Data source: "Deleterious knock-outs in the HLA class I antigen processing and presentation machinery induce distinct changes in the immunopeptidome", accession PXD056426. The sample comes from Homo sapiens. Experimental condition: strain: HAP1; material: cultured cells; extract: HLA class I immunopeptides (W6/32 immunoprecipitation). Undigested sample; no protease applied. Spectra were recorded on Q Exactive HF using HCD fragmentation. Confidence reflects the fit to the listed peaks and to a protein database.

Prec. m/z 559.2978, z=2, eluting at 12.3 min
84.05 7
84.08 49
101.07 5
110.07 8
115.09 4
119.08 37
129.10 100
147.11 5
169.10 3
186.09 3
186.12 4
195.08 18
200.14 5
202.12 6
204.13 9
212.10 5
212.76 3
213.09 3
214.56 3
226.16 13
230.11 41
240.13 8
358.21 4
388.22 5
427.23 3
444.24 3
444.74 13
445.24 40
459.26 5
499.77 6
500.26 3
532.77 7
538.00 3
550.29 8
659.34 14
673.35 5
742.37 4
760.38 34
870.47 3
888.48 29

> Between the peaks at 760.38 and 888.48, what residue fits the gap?
Between the peaks lies a gap of 128.10, matching lysine (K), for which the residue mass is 128.09.

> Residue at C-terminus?
Lysine, i.e. K.

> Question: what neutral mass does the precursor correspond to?
Multiplying (m/z − 1.00728) by 2 gives a neutral mass of 1116.581 Da.

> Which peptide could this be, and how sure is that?
TQKTVDGPSGK 0.99

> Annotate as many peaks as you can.
imm. Q-NH3 at 84.05; imm. K-NH3 at 84.08; imm. Q at 101.07; y(1)-H2O at 129.10; y(1) at 147.11; y(2)-H2O at 186.12; a(2) at 202.12; y(2) at 204.13; b(2)-H2O at 212.10; b(2)-NH3 at 213.09; b(2) at 230.11; b(3) at 358.21; y(4) at 388.22; y(5)-H2O at 427.23; internal-KTVD at 444.24; y(9) 2+ at 444.74; y(5) at 445.24; b(4) at 459.26; y(10)-H2O 2+ at 499.77; y(10)-NH3 2+ at 500.26; p-H2O 2+ at 550.29; y(7) at 659.34; b(6) at 673.35; y(8)-H2O at 742.37; y(8) at 760.38; y(9)-H2O at 870.47; y(9) at 888.48